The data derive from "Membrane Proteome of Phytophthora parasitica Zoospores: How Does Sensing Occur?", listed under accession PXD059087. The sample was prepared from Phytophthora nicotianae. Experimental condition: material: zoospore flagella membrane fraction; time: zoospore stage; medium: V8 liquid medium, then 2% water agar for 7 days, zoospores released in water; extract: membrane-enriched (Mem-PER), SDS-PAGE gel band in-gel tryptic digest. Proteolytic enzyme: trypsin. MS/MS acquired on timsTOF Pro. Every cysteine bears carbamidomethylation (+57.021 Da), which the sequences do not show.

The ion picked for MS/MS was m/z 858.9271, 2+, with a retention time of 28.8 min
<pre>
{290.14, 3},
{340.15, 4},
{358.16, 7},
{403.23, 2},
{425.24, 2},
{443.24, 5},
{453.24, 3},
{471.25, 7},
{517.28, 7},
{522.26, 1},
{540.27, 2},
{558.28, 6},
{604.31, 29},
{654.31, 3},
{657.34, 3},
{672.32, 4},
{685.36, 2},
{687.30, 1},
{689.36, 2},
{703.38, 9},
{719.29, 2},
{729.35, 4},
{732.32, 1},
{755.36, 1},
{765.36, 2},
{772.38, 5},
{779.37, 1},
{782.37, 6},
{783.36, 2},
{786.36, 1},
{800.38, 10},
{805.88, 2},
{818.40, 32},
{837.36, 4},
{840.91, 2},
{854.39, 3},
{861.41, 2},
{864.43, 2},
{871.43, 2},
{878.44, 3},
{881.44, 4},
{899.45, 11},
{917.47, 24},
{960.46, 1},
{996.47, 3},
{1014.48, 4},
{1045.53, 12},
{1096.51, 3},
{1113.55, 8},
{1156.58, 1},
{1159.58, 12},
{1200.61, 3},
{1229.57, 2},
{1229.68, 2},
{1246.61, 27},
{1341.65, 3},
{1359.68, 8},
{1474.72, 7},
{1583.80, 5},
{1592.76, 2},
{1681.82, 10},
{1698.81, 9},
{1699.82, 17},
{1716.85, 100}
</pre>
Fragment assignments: 290.14 y(2) | 340.15 b(3)-H2O | 358.16 b(3) | 403.23 y(3) | 453.24 b(4)-H2O | 471.25 b(4) | 517.28 y(4) | 540.27 b(5)-H2O | 558.28 b(5) | 604.31 y(5) | 654.31 b(6)-H2O | 672.32 b(6) | 685.36 y(6)-H2O | 703.38 y(6) | 729.35 y(13)-NH3++ | 772.38 a(7) | 782.37 b(7)-H2O | 783.36 b(7)-NH3 | 800.38 b(7) | 818.40 y(7) | 881.44 b(8)-H2O | 899.45 b(8) | 917.47 y(8) | 996.47 b(9)-H2O | 1014.48 b(9) | 1045.53 y(9) | 1096.51 b(10)-NH3 | 1113.55 b(10) | 1159.58 y(10) | 1229.57 y(11)-NH3 | 1246.61 y(11) | 1341.65 y(12)-H2O | 1359.68 y(12) | 1474.72 y(13) | 1583.80 b(14) | 1716.85 precursor
Shortlist: {"EIDISNQVDVSNLRD": "high"}
PTMs: none | Molecular formula: C70H117N21O29 | Theoretical neutral mass: 1715.8326 Da | Mass error: +4.1 ppm | Cleavages seen: 13 of 14 | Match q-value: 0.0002 | Protein's organism: Phytophthora nicotianae | Neutral mass: 1715.840 Da | Order taken from the database: E1-I2